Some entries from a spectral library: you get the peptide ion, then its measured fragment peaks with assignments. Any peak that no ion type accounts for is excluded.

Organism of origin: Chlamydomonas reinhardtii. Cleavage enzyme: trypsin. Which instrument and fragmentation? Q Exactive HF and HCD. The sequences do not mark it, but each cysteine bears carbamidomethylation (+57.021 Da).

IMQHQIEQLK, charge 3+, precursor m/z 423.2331
[
• 101.07 [372] [immonium Q]
• 104.05 [502] [immonium M]
• 110.07 [598] [immonium H]
• 129.10 [999] [y1-H2O]
• 130.09 [501] [y1-NH3]
• 147.11 [862] [y1]
• 217.14 [376] [a2]
• 260.20 [254] [y2]
• 371.20 [348] [internal-QIE]
• 397.16 [144] [internal-MQH]
• 448.25 [486] [y7++]
• 503.27 [204] [y8-H2O++]
• 503.77 [324] [y8-NH3++]
• 577.80 [163] [y9++]
• 630.38 [278] [y5]
• 741.41 [186] [y6-NH3]
• 758.44 [272] [y6]
• 895.50 [283] [y7]
]
Estimated confidence: 99%

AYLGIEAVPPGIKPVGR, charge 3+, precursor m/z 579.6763
[
• 136.08 [428] [immonium Y]
• 175.12 [150] [y1]
• 207.11 [499] [a2]
• 235.11 [358] [b2]
• 268.17 [574] [internal-AVP]
• 284.20 [114] [internal-LGI]
• 300.16 [139] [internal-GIE]
• 314.17 [63] [internal-IEA]
• 339.24 [185] [internal-IKP]
• 371.19 [143] [internal-GIEA]
• 405.21 [67] [b4]
• 412.26 [275] [y8++]
• 428.26 [106] [y4]
• 460.79 [999] [y9++]
• 610.36 [60] [y12++]
• 726.46 [61] [y7]
• 823.51 [179] [y8]
• 920.57 [559] [y9]
]
Estimated confidence: 99%

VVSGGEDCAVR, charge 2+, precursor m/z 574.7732
[
• 158.09 [66] [y1-NH3]
• 171.15 [999] [a2]
• 175.12 [494] [y1]
• 199.14 [319] [b2]
• 505.25 [141] [y4]
• 620.28 [130] [y5]
• 806.34 [58] [y7]
• 863.37 [164] [y8]
• 950.40 [891] [y9]
]
Estimated confidence: 99%